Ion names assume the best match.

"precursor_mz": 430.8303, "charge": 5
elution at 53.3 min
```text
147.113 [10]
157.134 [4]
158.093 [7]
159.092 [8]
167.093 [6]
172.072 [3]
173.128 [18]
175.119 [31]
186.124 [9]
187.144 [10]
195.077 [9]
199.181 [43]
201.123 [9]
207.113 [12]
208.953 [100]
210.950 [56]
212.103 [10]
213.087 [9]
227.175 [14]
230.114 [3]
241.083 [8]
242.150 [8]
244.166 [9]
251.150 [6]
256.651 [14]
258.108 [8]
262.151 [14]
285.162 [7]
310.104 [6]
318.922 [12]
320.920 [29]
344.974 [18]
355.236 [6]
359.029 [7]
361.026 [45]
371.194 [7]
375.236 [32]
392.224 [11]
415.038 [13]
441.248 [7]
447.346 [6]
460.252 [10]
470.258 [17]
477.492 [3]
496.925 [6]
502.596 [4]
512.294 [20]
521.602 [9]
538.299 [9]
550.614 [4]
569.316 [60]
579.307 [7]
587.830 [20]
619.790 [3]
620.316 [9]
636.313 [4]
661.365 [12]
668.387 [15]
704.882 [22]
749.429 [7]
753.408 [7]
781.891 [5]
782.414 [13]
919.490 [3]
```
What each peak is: y1 = 175.119 | y2 = 262.151 | y3 = 375.236 | y4 = 512.294 | y4²⁺ = 256.651 | y5 = 569.316 | y5²⁺ = 285.162 | y6 = 668.387 | y8 = 919.490 | y8²⁺ = 460.252 | y9²⁺ = 538.299 | y10²⁺ = 587.830 | y10³⁺ = 392.224 | y11²⁺ = 661.365 | y11³⁺ = 441.248 | y12²⁺ = 704.882 | y12³⁺ = 470.258 | b2 = 227.175 | b3 = 355.236 | y1-NH3 = 158.093 | a2 = 199.181 | internal GN = 172.072 | internal LS-CO = 173.128 | internal LS = 201.123 | internal QE-CO = 230.114 | internal LQ = 242.150 | internal HL = 251.150 | internal QE = 258.108 | internal LQE = 371.194
Peptide call: LLQESGNSFVRHNVGHLSR
Conf.: 0.99
Other contenders: n/a
Modified residues: none
Elemental formula: C92H148N32O28
Monoisotopic mass: 2149.1141 Da
Mass error: +0.5 ppm
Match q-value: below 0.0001
Measured neutral mass: 2149.115 Da
Order taken from the database: E4-N7, H12-N13

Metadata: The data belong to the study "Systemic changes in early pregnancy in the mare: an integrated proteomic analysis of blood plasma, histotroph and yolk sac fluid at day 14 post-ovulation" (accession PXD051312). Organism(s): Equus caballus. The proteins had been digested by trypsin. Fragmentation by HCD.